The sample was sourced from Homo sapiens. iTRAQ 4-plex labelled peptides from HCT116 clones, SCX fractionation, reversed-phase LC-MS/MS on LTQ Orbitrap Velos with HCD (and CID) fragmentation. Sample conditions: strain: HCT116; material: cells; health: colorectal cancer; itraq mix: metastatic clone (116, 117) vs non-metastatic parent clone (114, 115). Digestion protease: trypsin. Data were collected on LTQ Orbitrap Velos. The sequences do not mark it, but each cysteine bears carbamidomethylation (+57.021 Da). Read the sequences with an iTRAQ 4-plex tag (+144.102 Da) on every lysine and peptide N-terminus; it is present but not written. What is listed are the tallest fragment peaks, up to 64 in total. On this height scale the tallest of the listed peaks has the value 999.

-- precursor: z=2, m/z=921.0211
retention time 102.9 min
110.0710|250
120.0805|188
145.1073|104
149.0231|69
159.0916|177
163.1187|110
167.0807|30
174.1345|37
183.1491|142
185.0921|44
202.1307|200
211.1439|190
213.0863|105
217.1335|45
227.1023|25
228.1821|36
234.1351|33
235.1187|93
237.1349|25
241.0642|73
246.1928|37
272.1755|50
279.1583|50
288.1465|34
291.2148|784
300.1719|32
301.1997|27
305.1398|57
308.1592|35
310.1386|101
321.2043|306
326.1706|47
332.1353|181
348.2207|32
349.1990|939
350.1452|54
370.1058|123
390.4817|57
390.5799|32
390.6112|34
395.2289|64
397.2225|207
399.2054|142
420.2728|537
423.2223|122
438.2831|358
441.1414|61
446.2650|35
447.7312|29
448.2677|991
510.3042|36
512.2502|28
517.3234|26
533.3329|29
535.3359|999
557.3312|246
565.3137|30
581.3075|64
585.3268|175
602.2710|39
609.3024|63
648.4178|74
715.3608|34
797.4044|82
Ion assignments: immonium H at 110.07, immonium F at 120.08, tag ion at 145.11, immonium W at 159.09, a1 at 174.13, PL-CO internal at 183.15, PD-CO internal at 185.09, b1 at 202.13, PL internal at 211.14, PD internal at 213.09, HP internal at 235.12, VH internal at 237.13, LW-CO internal at 272.18, y1 at 291.21, LW internal at 300.17, PDP internal at 310.14, a2 at 321.20, DPL internal at 326.17, b2 at 349.20, HPD internal at 350.15, PLW internal at 397.22, b6++ at 399.21, a3 at 420.27, PDPL internal at 423.22, y2 at 438.28, b7++ at 447.73, b3 at 448.27, PLWI internal at 510.30, DPLW internal at 512.25, y3-H2O at 517.32, y3 at 535.34, a4 at 557.33, b4 at 585.33, PDPLW internal at 609.30, y4 at 648.42, b6 at 797.40
Plausible peptides:
1. GFVHPDPLWIPFK: 0.99
Calculated mass: 1840.0279 Da
Protein match: Condensin complex subunit 1 (NCAPD2, Q15021)
Location: 856-868
Taxon: Homo sapiens
Stretches of unproven order: P5-D6, L8-W9